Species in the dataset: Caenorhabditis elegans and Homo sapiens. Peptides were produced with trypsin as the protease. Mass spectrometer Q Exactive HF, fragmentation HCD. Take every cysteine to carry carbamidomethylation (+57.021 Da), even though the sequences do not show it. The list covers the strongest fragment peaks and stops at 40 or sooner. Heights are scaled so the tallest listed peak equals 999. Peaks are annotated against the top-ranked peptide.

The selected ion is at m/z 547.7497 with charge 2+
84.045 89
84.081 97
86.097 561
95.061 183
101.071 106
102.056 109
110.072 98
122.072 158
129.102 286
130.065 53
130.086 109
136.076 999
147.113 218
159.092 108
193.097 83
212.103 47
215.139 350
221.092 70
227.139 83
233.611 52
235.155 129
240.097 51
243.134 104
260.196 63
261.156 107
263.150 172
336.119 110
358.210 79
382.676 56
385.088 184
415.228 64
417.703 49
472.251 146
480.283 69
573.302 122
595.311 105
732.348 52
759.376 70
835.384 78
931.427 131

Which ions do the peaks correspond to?
* 147.113 = y1 +K
* 261.156 = y2 +N
* 358.210 = y3 +P
* 415.228 = y4 +G
* 472.251 = y5 +G
* 573.302 = y6 +T
* 759.376 = y7 +W
* 931.427 = y9 +GD
* 221.092 = b2 +YG
* 336.119 = b3 +D
* 129.102 = y1-18
* 130.086 = y1-17
* 193.097 = a2
* 212.103 = int. PN
* 84.081 = immonium K-17
* 136.076 = immonium Y
* 159.092 = immonium W

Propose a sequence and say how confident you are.
1) YGDWTGGPNK, probability 99%